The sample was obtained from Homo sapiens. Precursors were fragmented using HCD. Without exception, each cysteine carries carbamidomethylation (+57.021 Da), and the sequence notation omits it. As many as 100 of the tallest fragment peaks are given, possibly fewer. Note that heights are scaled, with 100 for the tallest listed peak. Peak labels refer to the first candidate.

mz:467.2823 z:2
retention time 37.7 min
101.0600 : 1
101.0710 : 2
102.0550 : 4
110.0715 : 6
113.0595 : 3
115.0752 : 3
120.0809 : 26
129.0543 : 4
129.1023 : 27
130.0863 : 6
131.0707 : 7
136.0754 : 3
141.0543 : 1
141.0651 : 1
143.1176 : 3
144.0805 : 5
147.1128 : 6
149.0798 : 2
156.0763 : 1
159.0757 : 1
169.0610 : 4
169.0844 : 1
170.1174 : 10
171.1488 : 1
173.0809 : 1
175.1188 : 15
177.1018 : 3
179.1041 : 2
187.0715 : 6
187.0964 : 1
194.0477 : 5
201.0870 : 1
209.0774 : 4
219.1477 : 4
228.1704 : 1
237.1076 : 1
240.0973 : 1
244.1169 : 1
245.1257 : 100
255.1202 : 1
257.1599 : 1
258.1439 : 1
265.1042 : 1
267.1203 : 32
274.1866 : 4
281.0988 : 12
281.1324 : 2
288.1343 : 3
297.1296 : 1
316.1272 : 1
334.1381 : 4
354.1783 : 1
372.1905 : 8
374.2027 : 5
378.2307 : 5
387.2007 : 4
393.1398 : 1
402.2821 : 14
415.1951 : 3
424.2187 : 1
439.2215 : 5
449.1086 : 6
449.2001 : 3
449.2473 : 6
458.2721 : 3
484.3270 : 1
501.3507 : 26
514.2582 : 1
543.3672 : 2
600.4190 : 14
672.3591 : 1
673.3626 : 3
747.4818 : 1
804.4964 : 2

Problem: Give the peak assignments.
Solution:
y1	175.1188
y2	274.1866
y3	402.2821
y4	501.3507
y5	600.4190
y6	747.4818
b2	187.0715
b3	334.1381
y2-NH3	257.1599
y4-NH3	484.3270
b2-H2O	169.0610
b3-H2O	316.1272
b4-H2O	415.1951
a1	102.0550
a2	159.0757
precursor-H2O²⁺	458.2721
imm F	120.0809

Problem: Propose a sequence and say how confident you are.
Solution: EGFVVKVR 99%

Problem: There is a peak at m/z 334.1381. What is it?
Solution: m/z: 334.1381 | Ion: b3 | Description: the first 3 residues (EGF), charge 1+